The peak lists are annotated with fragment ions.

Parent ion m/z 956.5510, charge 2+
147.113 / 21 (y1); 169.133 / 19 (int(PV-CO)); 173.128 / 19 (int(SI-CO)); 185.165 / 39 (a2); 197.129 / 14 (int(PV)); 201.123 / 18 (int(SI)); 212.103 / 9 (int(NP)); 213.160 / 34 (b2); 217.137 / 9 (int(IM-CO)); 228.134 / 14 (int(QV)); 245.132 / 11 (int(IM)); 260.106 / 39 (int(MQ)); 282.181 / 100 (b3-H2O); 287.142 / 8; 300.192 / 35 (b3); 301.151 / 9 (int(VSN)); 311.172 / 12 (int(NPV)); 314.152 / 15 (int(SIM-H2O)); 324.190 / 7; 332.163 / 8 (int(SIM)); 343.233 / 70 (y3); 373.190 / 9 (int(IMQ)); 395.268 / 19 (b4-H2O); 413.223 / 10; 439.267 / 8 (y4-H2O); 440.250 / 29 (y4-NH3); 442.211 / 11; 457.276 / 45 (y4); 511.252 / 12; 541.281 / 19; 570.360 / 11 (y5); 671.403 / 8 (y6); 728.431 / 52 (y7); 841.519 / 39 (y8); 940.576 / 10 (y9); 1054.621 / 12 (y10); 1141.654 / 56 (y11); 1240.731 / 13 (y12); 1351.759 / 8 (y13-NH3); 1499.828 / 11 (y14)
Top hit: IVSIMQVSNVLGTINPVK
Estimated confidence: very strong, 99%
Theoretical neutral mass: 1911.0863 Da; Bonds covered: 14 of 17; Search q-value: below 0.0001; Protein match: Cysteine desulfurase (sufS, A0A0B6AF40); Location: 165-182; Taxon: Priestia megaterium; Neutral mass: 1911.087 Da; Residues the ladder does not order: I1-V2, M5-Q6, P16-V17

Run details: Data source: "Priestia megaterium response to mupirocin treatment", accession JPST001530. The sample analysed here came from Priestia megaterium NBRC 15308 = ATCC 14581. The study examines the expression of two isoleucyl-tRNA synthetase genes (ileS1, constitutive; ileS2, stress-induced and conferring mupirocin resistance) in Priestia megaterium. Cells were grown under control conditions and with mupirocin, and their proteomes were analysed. Protease for the digest: trypsin. Measurements were performed with Q Exactive as the instrument.